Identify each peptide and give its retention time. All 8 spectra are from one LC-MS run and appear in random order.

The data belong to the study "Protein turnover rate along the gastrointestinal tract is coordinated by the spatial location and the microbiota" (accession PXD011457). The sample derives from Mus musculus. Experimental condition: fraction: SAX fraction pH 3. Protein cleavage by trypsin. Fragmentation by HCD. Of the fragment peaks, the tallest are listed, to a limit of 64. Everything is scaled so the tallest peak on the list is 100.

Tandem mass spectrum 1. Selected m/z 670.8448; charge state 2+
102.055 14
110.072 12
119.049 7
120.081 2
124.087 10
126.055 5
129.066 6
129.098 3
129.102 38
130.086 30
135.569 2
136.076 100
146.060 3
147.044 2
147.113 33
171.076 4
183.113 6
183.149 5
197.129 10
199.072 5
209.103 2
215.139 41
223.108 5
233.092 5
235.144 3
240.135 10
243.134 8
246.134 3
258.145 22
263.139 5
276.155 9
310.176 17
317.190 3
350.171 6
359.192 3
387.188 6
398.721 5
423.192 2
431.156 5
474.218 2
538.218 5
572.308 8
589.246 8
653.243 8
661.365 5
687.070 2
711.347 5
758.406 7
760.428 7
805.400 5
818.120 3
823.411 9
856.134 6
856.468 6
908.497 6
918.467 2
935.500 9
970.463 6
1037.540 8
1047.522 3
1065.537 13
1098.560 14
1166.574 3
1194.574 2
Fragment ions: a1 102.055; imm F 120.081; y1-H2O 129.102; y1-NH3 130.086; imm Y 136.076; y1 147.113; a2 215.139; b2 243.134; y2-H2O 258.145; y2 276.155; y3-H2O 387.188; b6-H2O 805.400; b6 823.411; y7 935.500; a8 1037.540; b8-H2O 1047.522; b8 1065.537; y8 1098.560; b9 1194.574
Top hit: EIYFRNLEEK 0.95
Recorded at 35.9 min

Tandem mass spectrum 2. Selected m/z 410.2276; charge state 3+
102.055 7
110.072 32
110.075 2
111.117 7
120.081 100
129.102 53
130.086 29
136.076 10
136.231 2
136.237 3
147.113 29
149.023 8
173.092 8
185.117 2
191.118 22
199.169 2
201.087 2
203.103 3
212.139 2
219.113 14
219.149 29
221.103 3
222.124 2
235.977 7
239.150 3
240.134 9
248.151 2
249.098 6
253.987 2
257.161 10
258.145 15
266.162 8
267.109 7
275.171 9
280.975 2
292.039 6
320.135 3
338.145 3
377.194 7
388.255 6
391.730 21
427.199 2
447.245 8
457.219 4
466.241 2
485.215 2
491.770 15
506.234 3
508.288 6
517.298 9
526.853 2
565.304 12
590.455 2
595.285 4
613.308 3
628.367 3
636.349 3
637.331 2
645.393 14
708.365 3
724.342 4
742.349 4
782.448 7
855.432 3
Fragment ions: imm E 102.055; imm H 110.072; imm F 120.081; y1-H2O 129.102; y1-NH3 130.086; y1 147.113; internal-AE-CO 173.092; internal-FA-CO 191.118; internal-AE 201.087; internal-FA 219.113; a2 219.149; internal-EH-H2O 249.098; y2-H2O 257.161; y2-NH3 258.145; internal-HK 266.162; internal-EH 267.109; y2 275.171; internal-AEH-H2O 320.135; internal-AEH 338.145; y3 388.255; y6++ 391.730; y7-H2O++ 447.245; internal-AEHK 466.241; internal-FAEH 485.215; y8++ 491.770; internal-HKEI 508.288; y4 517.298; y9++ 565.304; y5-NH3 628.367; y5 645.393; y6 782.448
Top hit: VFAEHKEIQK 0.99
Recorded at 5.3 min

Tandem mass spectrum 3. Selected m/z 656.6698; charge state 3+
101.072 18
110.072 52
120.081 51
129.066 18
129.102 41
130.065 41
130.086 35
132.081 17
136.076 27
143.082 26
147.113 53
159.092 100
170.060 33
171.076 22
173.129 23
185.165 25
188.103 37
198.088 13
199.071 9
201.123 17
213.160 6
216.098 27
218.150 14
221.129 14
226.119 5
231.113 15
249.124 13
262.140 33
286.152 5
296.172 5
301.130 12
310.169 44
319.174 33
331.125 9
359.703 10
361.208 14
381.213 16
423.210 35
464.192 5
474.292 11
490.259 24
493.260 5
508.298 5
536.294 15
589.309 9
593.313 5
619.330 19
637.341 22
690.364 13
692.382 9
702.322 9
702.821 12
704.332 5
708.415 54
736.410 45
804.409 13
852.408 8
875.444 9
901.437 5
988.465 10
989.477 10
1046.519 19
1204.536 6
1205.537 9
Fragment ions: imm H 110.072; y1-H2O 129.102; y1-NH3 130.086; y1 147.113; imm W 159.092; internal-TV-CO 173.129; internal-IV-CO 185.165; internal-TV 201.123; internal-IV 213.160; y2 262.140; b2 286.152; b5-H2O++ 310.169; b5++ 319.174; internal-NSE 331.125; b6-H2O++ 359.703; y3 361.208; b3 423.210; y4 474.292; b8++ 490.259; a4 508.298; b4 536.294; b5-H2O 619.330; b5 637.341; y6 690.364; a6 708.415; b6 736.410; y7 804.409; y8 875.444; y10 1046.519
Top hit: REHLTVWGNANSEIVDK 0.99
Recorded at 38.0 min

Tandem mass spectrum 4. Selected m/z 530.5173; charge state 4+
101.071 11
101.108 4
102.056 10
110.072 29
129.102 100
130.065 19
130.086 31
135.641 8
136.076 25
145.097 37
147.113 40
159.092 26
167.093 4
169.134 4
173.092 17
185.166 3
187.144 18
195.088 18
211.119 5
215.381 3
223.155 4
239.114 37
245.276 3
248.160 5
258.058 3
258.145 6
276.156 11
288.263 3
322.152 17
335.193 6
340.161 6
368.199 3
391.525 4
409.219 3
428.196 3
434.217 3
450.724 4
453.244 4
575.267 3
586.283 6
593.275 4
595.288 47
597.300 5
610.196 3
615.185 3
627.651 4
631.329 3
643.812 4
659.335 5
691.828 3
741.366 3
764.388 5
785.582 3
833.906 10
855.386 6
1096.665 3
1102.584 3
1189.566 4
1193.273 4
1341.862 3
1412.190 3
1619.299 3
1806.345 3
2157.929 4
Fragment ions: imm K 101.108; imm E 102.056; imm H 110.072; y1-H2O 129.102; y1-NH3 130.086; imm Y 136.076; y1 147.113; a2 211.119; b2 239.114; y2 248.160; b3-H2O 322.152; y3 335.193; b3 340.161; b4 453.244; y5-H2O 575.267; y10-H2O++ 586.283; y5 593.275; y10++ 595.288; internal-PVRED 597.300; y15+++ 627.651; y11++ 659.335; y13++ 833.906; y10 1189.566
Top hit: THTIWYKPVREDEESTK 0.99
Recorded at 20.0 min

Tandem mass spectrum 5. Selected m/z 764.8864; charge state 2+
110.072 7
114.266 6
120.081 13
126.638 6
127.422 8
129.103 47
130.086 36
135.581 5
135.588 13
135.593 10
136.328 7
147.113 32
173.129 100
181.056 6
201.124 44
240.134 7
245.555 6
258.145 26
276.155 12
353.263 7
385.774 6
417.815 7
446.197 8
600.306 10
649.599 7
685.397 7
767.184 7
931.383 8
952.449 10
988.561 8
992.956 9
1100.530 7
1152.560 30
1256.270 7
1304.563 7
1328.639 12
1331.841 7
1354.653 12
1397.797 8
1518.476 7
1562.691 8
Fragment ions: imm F 120.081; y1-H2O 129.103; y1-NH3 130.086; y1 147.113; a2 173.129; b2 201.124; y2-H2O 258.145; y2 276.155; y10++ 600.306; y9 1100.530; b10 1152.560; y11 1328.639
Top hit: TVEVGRAYFETEK 0.99
Recorded at 32.2 min

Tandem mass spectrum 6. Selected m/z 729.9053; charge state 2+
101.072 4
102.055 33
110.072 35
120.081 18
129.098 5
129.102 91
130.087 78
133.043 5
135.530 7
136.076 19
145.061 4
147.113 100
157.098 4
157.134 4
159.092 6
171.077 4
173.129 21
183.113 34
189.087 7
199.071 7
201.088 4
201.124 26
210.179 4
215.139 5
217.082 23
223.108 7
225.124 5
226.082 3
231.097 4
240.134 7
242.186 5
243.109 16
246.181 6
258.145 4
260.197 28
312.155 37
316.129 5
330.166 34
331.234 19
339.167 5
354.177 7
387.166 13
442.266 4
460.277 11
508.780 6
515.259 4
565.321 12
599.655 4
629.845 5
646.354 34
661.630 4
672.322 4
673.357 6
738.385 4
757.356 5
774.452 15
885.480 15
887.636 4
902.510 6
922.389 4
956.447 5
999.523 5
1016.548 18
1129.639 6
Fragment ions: imm Q 101.072; imm E 102.055; y1-H2O 129.102; y1-NH3 130.087; y1 147.113; imm W 159.092; a2 173.129; b2-H2O 183.113; internal-SE-CO 189.087; internal-SE-H2O 199.071; internal-EA 201.088; b2 201.124; internal-SE 217.082; y2-H2O 242.186; internal-NQ 243.109; y2 260.197; b3-H2O 312.155; internal-WE 316.129; b3 330.166; y3 331.234; internal-WEA 387.166; y4-H2O 442.266; y4 460.277; y8++ 508.780; internal-KWEA 515.259; y9++ 565.321; y10++ 629.845; y5 646.354; y11++ 673.357; y6 774.452; y7-NH3 885.480; y7 902.510; b8 999.523; y8 1016.548; y9 1129.639
Top hit: LSELNQKWEALK 0.99
Recorded at 44.6 min

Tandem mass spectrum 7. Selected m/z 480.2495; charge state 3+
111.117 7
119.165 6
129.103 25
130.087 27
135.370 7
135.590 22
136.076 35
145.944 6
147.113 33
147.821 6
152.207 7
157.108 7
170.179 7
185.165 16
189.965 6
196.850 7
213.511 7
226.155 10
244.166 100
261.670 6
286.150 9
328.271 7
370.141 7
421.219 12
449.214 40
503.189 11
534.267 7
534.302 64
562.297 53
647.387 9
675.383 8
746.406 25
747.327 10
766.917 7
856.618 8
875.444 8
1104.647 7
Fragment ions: y1-H2O 129.103; y1-NH3 130.087; imm Y 136.076; y1 147.113; y2-H2O 226.155; y2 244.166; b2 286.150; a3 421.219; b3 449.214; a4 534.302; b4 562.297; a5 647.387; b5 675.383; y6-NH3 747.327
Top hit: REYLLQYNDPK 0.99
Recorded at 30.8 min

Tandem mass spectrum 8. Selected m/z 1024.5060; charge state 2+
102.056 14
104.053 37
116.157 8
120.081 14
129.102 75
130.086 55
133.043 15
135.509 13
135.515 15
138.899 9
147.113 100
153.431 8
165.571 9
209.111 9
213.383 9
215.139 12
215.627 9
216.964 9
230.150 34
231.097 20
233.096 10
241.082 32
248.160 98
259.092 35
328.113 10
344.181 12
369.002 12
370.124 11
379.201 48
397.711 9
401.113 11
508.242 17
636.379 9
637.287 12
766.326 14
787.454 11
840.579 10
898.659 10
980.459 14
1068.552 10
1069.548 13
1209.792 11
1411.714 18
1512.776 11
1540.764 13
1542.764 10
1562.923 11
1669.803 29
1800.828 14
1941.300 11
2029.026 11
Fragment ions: a1 102.056; imm M 104.053; y1-H2O 129.102; y1-NH3 130.086; imm C(cam) 133.043; y1 147.113; internal-IT 215.139; y2-H2O 230.150; a2 231.097; internal-MT 233.096; b2-H2O 241.082; y2 248.160; b2 259.092; internal-TLE 344.181; y3 379.201; b3-H2O 401.113; y4 508.242; y5 637.287; y6 766.326; y8 980.459; b9 1068.552; b9 13C 1069.548; b12 1411.714; a13 1512.776; b13 1540.764; b14 1669.803; b15 1800.828
Top hit: EEC[Carbamidomethyl]PAVRLITLEEEMTK 0.99
Recorded at 92.6 min